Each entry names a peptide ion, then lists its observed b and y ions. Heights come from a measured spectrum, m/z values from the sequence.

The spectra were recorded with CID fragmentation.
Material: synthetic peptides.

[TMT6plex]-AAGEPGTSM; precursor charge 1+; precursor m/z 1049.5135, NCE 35
301.207	30	b1
372.244	100	b2
429.266	130	b3
492.212	120	y5
558.308	999	b4
655.361	40	b5
712.383	70	b6
749.313	20	y8
813.430	170	b7
900.462	160	b8

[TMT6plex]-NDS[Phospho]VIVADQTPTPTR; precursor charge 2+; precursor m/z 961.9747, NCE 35
344.213	30	b1
373.219	70	y3
458.230	40	y8^2
459.240	519	b2
474.267	30	y4
543.283	20	y10^2
571.320	200	y5
599.825	50	y11^2
626.238	30	b3
649.359	20	y12^2
672.367	130	y6
725.307	50	b4
732.858	40	y13^2
790.372	70	y14^2
800.426	999	y7
838.391	320	b5
915.453	430	y8
937.459	380	b6
986.490	390	y9
1008.496	230	b7
1085.559	340	y10
1123.523	559	b8
1198.643	250	y11
1251.582	80	b9
1297.711	330	y12
1352.630	50	b10
1449.682	20	b11
1464.709	190	y13
1579.736	40	y14
1748.831	40	b14

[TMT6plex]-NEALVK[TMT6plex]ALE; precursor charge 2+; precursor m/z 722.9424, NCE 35
344.213	140	b1
345.223	30	y4^2
473.256	330	b2
544.293	280	b3
557.355	909	b6^2
592.874	999	b7^2
649.416	919	b8^2
657.377	370	b4
689.440	320	y4
756.445	260	b5
788.508	220	y5
901.592	180	y6
972.629	340	y7
1101.672	120	y8
1113.703	10	b6
1184.740	10	b7

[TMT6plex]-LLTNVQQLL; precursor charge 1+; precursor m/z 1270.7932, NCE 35
456.338	60	b2
557.386	70	b3
671.429	230	b4
770.497	360	b5
898.556	350	b6
928.546	10	y8
1026.615	719	b7
1139.699	999	b8

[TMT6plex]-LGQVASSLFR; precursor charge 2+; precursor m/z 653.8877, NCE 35
305.171	150	y5^2
322.187	50	y2
343.254	320	b1
400.276	140	b2
435.271	50	y3
522.303	80	y4
528.334	450	b3
609.336	160	y5
627.403	420	b4
680.373	330	y6
698.440	320	b5
779.441	260	y7
785.472	180	b6
872.504	300	b7
907.500	140	y8
964.521	999	y9
985.588	390	b8
1132.656	370	b9

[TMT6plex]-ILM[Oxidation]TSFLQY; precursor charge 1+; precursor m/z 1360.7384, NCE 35
456.338	100	b2
603.374	180	b3
704.421	300	b4
758.372	20	y6
791.453	90	b5
938.522	260	b6
1018.491	50	y8
1051.606	460	b7
1179.665	999	b8

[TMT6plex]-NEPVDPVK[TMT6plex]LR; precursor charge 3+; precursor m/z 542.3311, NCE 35
421.295	999	y5^2
473.256	20	b2
576.869	20	y8^2
784.404	290	b5

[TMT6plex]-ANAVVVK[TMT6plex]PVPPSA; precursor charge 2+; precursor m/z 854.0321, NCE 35
274.140	20	y3
301.207	10	b1
371.193	250	y4
415.250	20	b2
486.287	50	b3
567.314	30	y6
570.879	270	b7^2
585.356	70	b4
619.405	60	b8^2
668.939	999	b9^2
684.424	90	b5
717.466	30	b10^2
783.493	80	b6
809.508	70	b12^2
924.572	70	y7
1023.640	40	y8
1122.708	50	y9
1140.750	150	b7
1221.777	20	y10
1336.872	250	b9

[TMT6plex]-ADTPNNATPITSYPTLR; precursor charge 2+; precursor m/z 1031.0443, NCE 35
301.207	70	b1
389.251	10	y3
416.234	999	b2
486.303	180	y4
517.282	340	b3
614.335	30	b4
649.367	130	y5
724.381	10	y13^2
728.378	50	b5
736.399	120	y6
772.907	30	y14^2
837.446	230	y7
842.421	300	b6
880.944	30	y16^2
913.458	280	b7
950.531	20	y8
1014.505	649	b8
1047.583	889	y9
1111.558	20	b9
1148.631	220	y10
1219.668	220	y11
1224.642	120	b10
1325.690	70	b11
1333.711	110	y12
1412.722	90	b12
1447.754	60	y13
1544.807	689	y14
1575.785	220	b13
1645.854	769	y15
1672.838	20	b14
1760.881	150	y16
1773.886	20	b15
1886.970	60	b16

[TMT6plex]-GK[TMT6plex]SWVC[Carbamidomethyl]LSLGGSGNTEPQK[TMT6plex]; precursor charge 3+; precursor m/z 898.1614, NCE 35
301.197	40	y3^2
376.276	160	y1
416.242	10	y5^2
459.284	30	b4^2
473.264	50	y6^2
501.775	260	y7^2
504.334	50	y2
508.818	50	b5^2
545.291	20	y8^2
573.801	20	y9^2
588.834	160	b6^2
601.387	789	y3
602.312	220	y10^2
644.450	10	b2
645.376	170	b7^2
658.854	40	y11^2
688.892	230	b8^2
702.370	10	y12^2
730.430	130	y4
731.482	70	b3
745.434	350	b9^2
758.912	20	y13^2
773.944	440	b10^2
802.455	200	b11^2
831.477	200	y5
838.927	60	y14^2
845.971	340	b12^2
874.482	210	b13^2
888.462	80	y15^2
917.561	70	b4
931.503	230	b14^2
945.520	70	y6
981.501	50	y16^2
982.027	170	b15^2
1002.542	120	y7
1016.629	110	b5
1025.017	70	y17^2
1046.548	999	b16^2
1089.574	50	y8
1095.075	40	b17^2
1146.595	110	y9
1159.104	70	b18^2
1176.660	40	b6
1203.617	290	y10
1289.744	40	b7
1316.701	50	y11
1376.776	40	b8
1403.733	50	y12
1489.860	40	b9
1516.817	20	y13
1546.882	50	b10
1603.903	20	b11
1676.848	10	y14
1690.935	10	b12

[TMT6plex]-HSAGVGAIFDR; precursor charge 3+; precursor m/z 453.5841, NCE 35
175.119	50	y1
184.118	10	b1^2
219.111	30	y3^2
227.634	40	b2^2
263.153	90	b3^2
275.653	110	y4^2
290.146	40	y2
291.664	230	b4^2
311.171	20	y5^2
339.682	50	y6^2
341.198	509	b5^2
367.229	60	b1
369.708	719	b6^2
389.216	50	y7^2
405.227	999	b7^2
417.727	30	y8^2
437.214	569	y3
461.769	170	b8^2
496.762	10	y10^2
525.298	90	b3
535.303	50	b9^2
550.298	380	y4
582.320	210	b4
592.817	70	b10^2
621.336	170	y5
678.357	689	y6
681.388	140	b5
738.410	30	b6
777.425	20	y7
809.447	70	b7
834.447	90	y8

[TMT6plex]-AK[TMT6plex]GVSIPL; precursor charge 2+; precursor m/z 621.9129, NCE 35
229.155	90	y2
407.781	60	b4^2
451.297	220	b5^2
507.839	999	b6^2
556.366	40	b7^2
814.555	20	b4
901.587	40	b5
1014.671	170	b6

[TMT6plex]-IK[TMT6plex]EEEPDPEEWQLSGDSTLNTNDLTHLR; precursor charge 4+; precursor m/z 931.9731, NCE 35
343.254	10	b1
415.281	40	b3^2
425.262	70	y3
479.802	100	b4^2
485.259	30	y8^2
519.594	10	y14^3
526.310	100	y4
542.281	70	y9^2
544.324	150	b5^2
548.604	20	y15^3
586.299	10	y16^3
598.823	30	y10^2
639.394	90	y5
649.347	90	y11^2
650.363	999	b7^2
691.012	30	y18^3
692.863	50	y12^2
698.890	50	b8^2
700.512	10	b2
750.376	60	y13^2
754.421	160	y6
763.411	210	b9^2
777.040	10	y20^3
778.887	50	y14^2
809.391	50	y21^3
822.403	100	y15^2
827.932	719	b10^2
829.555	50	b3
847.733	40	y22^3
868.464	170	y7
880.084	30	y23^3
920.972	50	b11^2
923.098	80	y24^3
958.597	30	b4
966.113	20	y25^3
969.511	130	y8
985.001	410	b12^2
1009.127	40	y26^3
1036.014	40	y18^2
1041.543	220	b13^2
1083.554	170	y9
1085.059	80	b14^2
1087.640	50	b5
1100.535	20	y19^2
1113.570	40	b15^2
1146.563	110	b26^3
1165.056	20	y20^2
1171.084	220	b16^2
1184.693	110	b6
1196.638	160	y10
1213.583	539	y21^2
1214.600	270	b17^2
1265.124	70	b18^2
1297.686	50	y11
1299.720	150	b7
1319.623	170	y23^2
1321.666	70	b19^2
1384.718	50	y12
1448.665	10	y25^2
1499.745	10	y13
1543.746	20	b23^2
1556.766	50	y14
1643.798	40	y15
1654.858	20	b10
1756.882	10	y16

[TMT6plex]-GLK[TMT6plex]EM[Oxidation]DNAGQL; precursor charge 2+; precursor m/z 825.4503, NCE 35
574.823	571	b6^2
631.844	143	b7^2
667.363	214	b8^2
695.874	143	b9^2
759.903	999	b10^2
886.576	71	b4
1148.639	71	b6